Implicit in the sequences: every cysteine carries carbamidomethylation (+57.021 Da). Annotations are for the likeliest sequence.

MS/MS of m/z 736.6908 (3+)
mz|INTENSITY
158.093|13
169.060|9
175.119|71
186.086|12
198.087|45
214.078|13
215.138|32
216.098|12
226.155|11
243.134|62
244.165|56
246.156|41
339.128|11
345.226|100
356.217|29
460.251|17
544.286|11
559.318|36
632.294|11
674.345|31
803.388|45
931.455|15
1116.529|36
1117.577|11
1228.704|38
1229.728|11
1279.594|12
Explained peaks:
345.226	y3
175.119	y1
198.087	b2-H2O
803.388	y7
1116.529	y10
559.318	y5
674.345	y6
460.251	y4
931.455	y8
158.093	y1-NH3
1279.594	y11
186.086	internal GQ
216.098	b2
Best hit: QSASLGVQSAYGQQEDVDGIR, near certain
Mods: none | Share of listed intensity explained: 56% | Cleavages seen: 10 of 20 | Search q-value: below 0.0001 | Measured neutral mass: 2207.051 Da | Order not fixed by the main ion series: Q1-S2, A3-A10, G12-Q13, G19-I20

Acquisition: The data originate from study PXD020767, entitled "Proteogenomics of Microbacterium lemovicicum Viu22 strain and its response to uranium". Taxon: Microbacterium sp. LEw-1055. Experimental condition: strain: Viu22. Digested with trypsin. Instrument used: Q Exactive HF.